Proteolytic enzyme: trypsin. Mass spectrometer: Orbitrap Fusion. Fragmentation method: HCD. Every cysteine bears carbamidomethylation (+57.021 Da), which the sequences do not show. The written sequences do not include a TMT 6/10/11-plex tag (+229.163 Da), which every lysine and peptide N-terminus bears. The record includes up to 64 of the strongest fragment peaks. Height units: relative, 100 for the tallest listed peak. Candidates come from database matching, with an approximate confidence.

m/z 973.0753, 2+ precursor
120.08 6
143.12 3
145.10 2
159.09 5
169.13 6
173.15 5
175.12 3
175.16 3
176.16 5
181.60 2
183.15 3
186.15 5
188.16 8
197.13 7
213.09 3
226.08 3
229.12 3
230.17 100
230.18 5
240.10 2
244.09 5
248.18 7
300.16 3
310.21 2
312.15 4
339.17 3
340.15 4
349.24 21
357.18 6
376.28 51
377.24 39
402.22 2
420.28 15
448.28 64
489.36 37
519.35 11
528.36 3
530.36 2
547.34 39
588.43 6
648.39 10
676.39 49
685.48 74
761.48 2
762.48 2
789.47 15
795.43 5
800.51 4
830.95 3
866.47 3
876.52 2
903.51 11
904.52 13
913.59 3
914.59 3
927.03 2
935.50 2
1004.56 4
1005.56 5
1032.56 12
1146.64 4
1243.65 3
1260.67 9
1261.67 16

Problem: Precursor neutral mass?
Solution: 1944.136 Da, i.e. (m/z − 1.00728) × 2.

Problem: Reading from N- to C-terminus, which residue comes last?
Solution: K (lysine).

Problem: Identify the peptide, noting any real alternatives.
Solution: FAVELNELDPVLK 99%

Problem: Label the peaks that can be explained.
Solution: 120.08 is F immonium, 169.13 is int(PV-28), 197.13 is int(PV), 213.09 is int(DP), 226.08 is int(NE-18), 229.12 is int(VE), 230.17 is tag ion, 244.09 is int(NE), 300.16 is int(AVE), 310.21 is int(PVL), 312.15 is int(DPV), 339.17 is int(ELN-18), 349.24 is a1, 357.18 is int(ELN), 376.28 is y1, 377.24 is b1, 420.28 is a2, 448.28 is b2, 489.36 is y2, 519.35 is a3, 547.34 is b3, 588.43 is y3, 648.39 is a4, 676.39 is b4, 685.48 is y4, 761.48 is a5, 789.47 is b5, 800.51 is y5, 903.51 is b6, 913.59 is y6, 914.59 is y6 M+1, 1004.56 is a7, 1032.56 is b7, 1243.65 is b9-17, 1260.67 is b9